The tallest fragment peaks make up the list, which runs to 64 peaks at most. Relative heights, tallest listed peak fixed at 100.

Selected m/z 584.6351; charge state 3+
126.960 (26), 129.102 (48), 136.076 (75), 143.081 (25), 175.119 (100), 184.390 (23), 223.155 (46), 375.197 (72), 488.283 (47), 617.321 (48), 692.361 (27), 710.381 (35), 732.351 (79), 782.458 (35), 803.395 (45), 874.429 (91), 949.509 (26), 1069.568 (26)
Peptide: LGIGGPSGAPAAADELAER
Confidence: strong, 90%
Chemical formula: C74H122N22O27
Monoisotopic mass: 1750.8850 Da
Share of listed intensity explained: 65%
Backbone bonds with an ion: 8 of 18
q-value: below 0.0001
Measured neutral mass: 1750.883 Da
Fragment annotation: {"175.119": "y1 +R", "375.197": "y3 +AE", "488.283": "y4 +L", "617.321": "y5 +E", "732.351": "y6 +D", "803.395": "y7 +A", "874.429": "y8 +A", "710.381": "b9", "949.509": "b12 +PAA", "143.081": "internal AA"}

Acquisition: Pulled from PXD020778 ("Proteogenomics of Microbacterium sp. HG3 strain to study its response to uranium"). Species sampled: Microbacterium sp. Conditions of this sample: strain: HG3. Cleaved with trypsin. Acquired on Q Exactive HF.